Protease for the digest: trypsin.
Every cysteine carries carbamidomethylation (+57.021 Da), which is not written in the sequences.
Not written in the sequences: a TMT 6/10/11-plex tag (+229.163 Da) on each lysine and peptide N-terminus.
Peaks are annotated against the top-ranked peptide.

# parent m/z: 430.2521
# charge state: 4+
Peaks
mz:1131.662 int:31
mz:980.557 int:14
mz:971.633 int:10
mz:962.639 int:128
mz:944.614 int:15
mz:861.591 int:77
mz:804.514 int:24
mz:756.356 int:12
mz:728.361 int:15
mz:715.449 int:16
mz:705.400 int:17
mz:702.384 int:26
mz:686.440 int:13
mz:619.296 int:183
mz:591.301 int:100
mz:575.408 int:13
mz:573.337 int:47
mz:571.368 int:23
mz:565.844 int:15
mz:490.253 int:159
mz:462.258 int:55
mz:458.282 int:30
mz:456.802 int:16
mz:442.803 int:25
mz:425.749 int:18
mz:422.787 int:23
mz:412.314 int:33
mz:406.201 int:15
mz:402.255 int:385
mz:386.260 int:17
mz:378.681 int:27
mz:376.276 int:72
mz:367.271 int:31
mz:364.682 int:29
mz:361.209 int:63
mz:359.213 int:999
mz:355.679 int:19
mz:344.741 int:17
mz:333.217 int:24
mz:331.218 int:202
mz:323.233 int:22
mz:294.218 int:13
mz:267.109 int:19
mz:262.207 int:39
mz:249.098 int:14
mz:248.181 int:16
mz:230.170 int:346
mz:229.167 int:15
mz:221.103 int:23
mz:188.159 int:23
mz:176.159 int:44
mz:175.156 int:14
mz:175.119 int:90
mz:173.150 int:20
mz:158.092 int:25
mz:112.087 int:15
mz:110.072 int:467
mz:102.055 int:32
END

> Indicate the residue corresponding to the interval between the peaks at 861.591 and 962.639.
They sit 101.048 apart, and that matches threonine (T) (residue mass 101.048).

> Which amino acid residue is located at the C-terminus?
Lysine, written K.

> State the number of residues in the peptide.
8 residues.

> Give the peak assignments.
{"376.276": "y1", "367.271": "y2^2+", "861.591": "y3", "962.639": "y4", "361.209": "b1", "490.253": "b2", "619.296": "b3", "756.356": "b4", "378.681": "b4^2+", "422.787": "y3-NH3^2+", "333.217": "a1", "462.258": "a2", "591.301": "a3", "728.361": "a4", "425.749": "precursor-H2O^4+", "573.337": "precursor^3+", "102.055": "immonium E", "110.072": "immonium H", "230.170": "tag ion"}

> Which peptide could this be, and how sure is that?
MEEHTQKK
Reliability: 99%
Close rivals: none

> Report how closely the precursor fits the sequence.
Calculated m/z 430.2523 implies an error of -0.5 ppm.

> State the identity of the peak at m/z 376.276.
The ion at m/z 376.276 is y1, corresponding to the last residue (K), charge 1+.

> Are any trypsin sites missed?
1, on the C-terminal side of K7.